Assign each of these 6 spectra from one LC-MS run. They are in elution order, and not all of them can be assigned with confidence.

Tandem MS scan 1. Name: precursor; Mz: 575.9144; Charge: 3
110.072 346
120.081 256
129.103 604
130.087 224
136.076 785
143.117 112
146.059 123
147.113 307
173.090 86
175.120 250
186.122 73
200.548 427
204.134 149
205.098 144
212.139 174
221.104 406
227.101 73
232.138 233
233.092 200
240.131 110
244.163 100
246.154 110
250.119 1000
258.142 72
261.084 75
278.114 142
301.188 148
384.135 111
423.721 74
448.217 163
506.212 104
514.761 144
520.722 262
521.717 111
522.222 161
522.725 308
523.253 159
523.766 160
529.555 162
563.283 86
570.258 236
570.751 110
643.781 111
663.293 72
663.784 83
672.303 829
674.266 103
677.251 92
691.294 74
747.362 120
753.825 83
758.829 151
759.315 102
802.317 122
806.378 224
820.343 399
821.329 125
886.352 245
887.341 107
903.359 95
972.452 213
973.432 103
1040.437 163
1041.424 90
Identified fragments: none made
Best hit: no reliable match

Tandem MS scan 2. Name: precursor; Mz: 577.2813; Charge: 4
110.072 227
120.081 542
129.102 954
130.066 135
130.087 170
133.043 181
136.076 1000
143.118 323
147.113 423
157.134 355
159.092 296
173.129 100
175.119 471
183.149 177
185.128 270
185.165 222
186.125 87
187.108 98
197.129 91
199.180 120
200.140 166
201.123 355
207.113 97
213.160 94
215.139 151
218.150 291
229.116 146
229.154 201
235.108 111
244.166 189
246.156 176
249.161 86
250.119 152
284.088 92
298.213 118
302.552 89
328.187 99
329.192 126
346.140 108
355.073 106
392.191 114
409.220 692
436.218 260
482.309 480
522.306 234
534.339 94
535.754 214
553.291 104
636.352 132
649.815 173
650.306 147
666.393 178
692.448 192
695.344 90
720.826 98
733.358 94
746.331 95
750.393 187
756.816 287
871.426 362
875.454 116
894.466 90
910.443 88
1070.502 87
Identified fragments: 175.12 (y1 +R), 246.16 (y2 +A), 409.22 (y3 +Y), 522.31 (y4 +I), 636.35 (y5 +N), 750.39 (y6 +N), 553.29 (b4), 1070.50 (b9), 535.75 (b9++), 649.82 (b11++ +ID), 392.19 (y3-NH3), 733.36 (y6-NH3), 746.33 (y13-NH3++), 110.07 (imm. H), 120.08 (imm. F), 136.08 (imm. Y), 159.09 (imm. W)
Best hit: WTHKPFSADIDEQNNIYAR via the M+1 peak (99%)
Protein match: N-acyl-aliphatic-L-amino acid amidohydrolase (GEV33_014350, A0A8J6H5G1); Organism: Tenebrio molitor

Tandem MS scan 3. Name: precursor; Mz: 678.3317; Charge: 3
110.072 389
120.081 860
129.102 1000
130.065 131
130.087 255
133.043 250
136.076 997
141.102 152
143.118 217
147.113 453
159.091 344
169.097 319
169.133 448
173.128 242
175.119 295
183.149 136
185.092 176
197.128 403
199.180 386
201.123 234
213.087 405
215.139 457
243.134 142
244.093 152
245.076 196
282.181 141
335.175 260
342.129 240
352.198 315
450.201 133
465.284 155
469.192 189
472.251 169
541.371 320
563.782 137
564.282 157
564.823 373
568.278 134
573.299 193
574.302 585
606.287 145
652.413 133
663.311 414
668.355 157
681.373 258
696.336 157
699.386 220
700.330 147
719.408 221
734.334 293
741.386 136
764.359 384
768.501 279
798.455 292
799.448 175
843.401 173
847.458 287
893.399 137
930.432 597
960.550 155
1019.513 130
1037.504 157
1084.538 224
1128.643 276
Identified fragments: 147.11 (y1 +K), 335.18 (y3 +GM), 450.20 (y4 +D), 606.29 (y6 +GV), 663.31 (y7 +G), 764.36 (y8 +T), 893.40 (y9 +E), 215.14 (b2 +TL), 352.20 (b3 +H), 465.28 (b4 +I), 699.39 (b6 +SF), 798.46 (b7 +V), 129.10 (y1-H2O), 130.09 (y1-NH3), 197.13 (b2-H2O), 681.37 (b6-H2O), 342.13 (int PDE), 110.07 (imm. H), 120.08 (imm. F)
Best hit: TLHISFVPDEETGGVDGMK via the M+1 peak (99%)
Protein match: N-acyl-aliphatic-L-amino acid amidohydrolase (GEV33_014350, A0A8J6H5G1); Organism: Tenebrio molitor

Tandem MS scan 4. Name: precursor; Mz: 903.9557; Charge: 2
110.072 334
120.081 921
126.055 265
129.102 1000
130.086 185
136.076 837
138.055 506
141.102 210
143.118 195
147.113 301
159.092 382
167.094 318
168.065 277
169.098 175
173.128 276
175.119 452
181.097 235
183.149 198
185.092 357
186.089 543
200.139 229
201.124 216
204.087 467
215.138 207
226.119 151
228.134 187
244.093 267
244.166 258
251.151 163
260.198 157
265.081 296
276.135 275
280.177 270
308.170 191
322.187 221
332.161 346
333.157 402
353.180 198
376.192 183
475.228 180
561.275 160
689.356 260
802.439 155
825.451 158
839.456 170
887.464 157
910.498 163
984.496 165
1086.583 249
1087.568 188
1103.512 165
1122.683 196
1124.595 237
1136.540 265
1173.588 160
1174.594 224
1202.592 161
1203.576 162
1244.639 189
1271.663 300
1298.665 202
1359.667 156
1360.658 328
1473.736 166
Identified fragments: 175.12 (y1 +R), 839.46 (y7), 910.50 (y8 +A), 1124.60 (y10 +DV), 1271.66 (y11 +F), 244.09 (b3 +DAG), 475.23 (b9-H2O++), 120.08 (imm. F), 136.08 (imm. Y)
Best hit: DAGYKFDVAYTSVLTR via the M+1 peak (60%); or something else (40%)

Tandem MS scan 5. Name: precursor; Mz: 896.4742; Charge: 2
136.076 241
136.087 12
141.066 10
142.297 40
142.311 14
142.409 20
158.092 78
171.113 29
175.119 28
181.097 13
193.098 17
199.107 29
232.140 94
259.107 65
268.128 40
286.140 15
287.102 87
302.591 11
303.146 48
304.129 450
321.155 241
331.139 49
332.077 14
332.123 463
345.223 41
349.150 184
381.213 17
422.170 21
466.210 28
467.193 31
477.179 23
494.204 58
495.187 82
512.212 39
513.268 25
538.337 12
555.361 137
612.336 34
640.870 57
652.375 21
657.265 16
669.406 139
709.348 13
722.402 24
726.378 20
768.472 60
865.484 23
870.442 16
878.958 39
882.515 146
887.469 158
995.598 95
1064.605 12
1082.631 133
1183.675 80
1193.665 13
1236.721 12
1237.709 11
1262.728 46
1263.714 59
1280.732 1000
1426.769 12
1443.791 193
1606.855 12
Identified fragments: 175.12 (y1 +R), 232.14 (y2 +G), 345.22 (y3 +L), 555.36 (y5 +PL), 669.41 (y6 +N), 768.47 (y7 +V), 882.52 (y8 +N), 995.60 (y9 +L), 1082.63 (y10 +S), 1183.68 (y11 +T), 1280.73 (y12 +P), 640.87 (y12++), 1443.79 (y13 +Y), 722.40 (y13++), 1606.86 (y14 +Y), 349.15 (b2 +[+57.0215]-QY), 512.21 (b3 +Y), 538.34 (y5-NH3), 652.38 (y6-NH3), 865.48 (y8-NH3), 1262.73 (y12-H2O), 1263.71 (y12-NH3), 1426.77 (y13-NH3), 331.14 (b2-H2O), 332.12 (b2-NH3), 494.20 (b3-H2O), 495.19 (b3-NH3), 158.09 (a1), 321.16 (a2), 887.47 (p-H2O++), 171.11 (int LG), 181.10 (int PT-H2O), 199.11 (int PT), 268.13 (int PTS-H2O), 286.14 (int PTS), 513.27 (int PTSLN), 612.34 (int PTSLNV), 136.08 (imm. Y)
Best hit: [+57.0215]-QYYPTSLNVNPLLGR (55%); or something else (45%)

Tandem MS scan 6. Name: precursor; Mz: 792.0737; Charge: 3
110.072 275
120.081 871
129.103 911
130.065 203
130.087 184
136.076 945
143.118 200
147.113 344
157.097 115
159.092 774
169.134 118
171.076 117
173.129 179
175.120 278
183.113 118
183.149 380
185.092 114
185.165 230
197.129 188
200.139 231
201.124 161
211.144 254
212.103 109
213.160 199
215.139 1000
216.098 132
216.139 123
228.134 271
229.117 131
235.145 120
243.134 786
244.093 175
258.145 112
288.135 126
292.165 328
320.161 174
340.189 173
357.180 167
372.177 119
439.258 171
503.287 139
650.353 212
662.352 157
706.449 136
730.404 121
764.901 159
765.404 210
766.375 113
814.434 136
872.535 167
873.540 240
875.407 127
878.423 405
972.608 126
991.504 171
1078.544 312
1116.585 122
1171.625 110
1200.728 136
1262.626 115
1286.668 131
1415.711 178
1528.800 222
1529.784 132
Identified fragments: 147.11 (y1 +K), 503.29 (y4 +NLE), 650.35 (y5 +F), 1171.63 (y10), 1286.67 (y11 +D), 1415.71 (y12 +E), 1528.80 (y13 +I), 764.90 (y13++), 814.43 (y14++ +V), 243.13 (b2 +LE), 372.18 (b3 +E), 129.10 (y1-H2O), 130.09 (y1-NH3), 258.15 (y2-H2O), 215.14 (a2), 110.07 (imm. H), 120.08 (imm. F), 159.09 (imm. W), 765.40 (y13++ M+1)
Best hit: LEESTWVIEDGHTLLFNLEK via the M+1 peak (99%)
Protein match: Nuclear migration protein nudC (GEV33_010915, A0A8J6HCH7); Organism: Tenebrio molitor

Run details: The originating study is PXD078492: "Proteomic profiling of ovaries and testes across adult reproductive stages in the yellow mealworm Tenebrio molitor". Sample: Tenebrio molitor. The study profiles the proteomes of adult yellow mealworm gonads to follow reproductive ageing. Ovaries and testes were taken from one eclosion cohort at 1, 20 and 50 days after eclosion: newly emerged adults, peak oviposition and post-peak. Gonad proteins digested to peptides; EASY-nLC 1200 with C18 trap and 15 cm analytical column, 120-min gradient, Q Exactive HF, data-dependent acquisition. Sample conditions: material: ovary; time: 1 days post-eclosion. The peptides result from digestion with trypsin. Mass spectrometer: Q Exactive HF. Fragmentation method: HCD.